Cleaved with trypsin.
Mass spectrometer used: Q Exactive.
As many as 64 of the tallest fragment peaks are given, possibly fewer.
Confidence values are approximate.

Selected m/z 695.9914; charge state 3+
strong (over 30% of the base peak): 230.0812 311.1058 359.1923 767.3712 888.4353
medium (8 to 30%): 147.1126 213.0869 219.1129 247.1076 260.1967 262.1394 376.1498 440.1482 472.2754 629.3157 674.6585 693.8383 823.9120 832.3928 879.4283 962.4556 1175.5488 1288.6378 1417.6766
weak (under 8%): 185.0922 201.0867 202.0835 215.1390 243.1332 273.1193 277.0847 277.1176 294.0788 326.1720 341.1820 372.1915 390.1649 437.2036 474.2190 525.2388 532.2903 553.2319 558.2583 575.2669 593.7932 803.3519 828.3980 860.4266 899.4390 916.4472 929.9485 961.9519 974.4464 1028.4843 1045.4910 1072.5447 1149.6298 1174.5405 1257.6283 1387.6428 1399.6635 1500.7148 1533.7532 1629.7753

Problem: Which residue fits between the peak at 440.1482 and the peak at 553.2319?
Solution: The difference is 113.0837, which corresponds to leucine or isoleucine (L/I), residue mass 113.0841.

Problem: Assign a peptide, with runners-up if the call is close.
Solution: YM[+15.9949]EIFEANRPMLTDPDK [very strong, 99%]

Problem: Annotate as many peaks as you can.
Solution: 147.1126 -> y1, 262.1394 -> y2, 359.1923 -> y3, 474.2190 -> y4, 575.2669 -> y5, 916.4472 -> y8, 1072.5447 -> y9, 593.7932 -> y10²⁺, 1257.6283 -> y11, 629.3157 -> y11²⁺, 693.8383 -> y12²⁺, 767.3712 -> y13²⁺, 823.9120 -> y14²⁺, 888.4353 -> y15²⁺, 961.9519 -> y16²⁺, 311.1058 -> b2, 440.1482 -> b3, 553.2319 -> b4, 341.1820 -> y3-H2O, 879.4283 -> y15-H2O²⁺, 929.9485 -> y16-CH4SO²⁺, 247.1076 -> b2-CH4SO, 376.1498 -> b3-CH4SO, 525.2388 -> a4, 674.6585 -> prec-CH4SO³⁺, 185.0922 -> internal DP-CO, 201.0867 -> internal EA, 213.0869 -> internal DP, 215.1390 -> internal LT, 243.1332 -> internal EI, 277.0847 -> internal M[+15.9949]E, 277.1176 -> internal FE, 558.2583 -> internal PMLTD, 962.4556 -> y16²⁺ isotope

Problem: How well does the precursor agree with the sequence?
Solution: The error is -1.1 ppm, given a calculated m/z of 695.9922.

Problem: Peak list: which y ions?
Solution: y1, y2, y3, y4, y5, y8, y9, y10, y11, y12, y13, y14, y15 and y16.

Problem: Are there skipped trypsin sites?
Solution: There are none.

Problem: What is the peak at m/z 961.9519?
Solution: m/z 961.9519 is y16²⁺: the last 16 residues (MEIFEANRPMLTDPDK), charge 2+.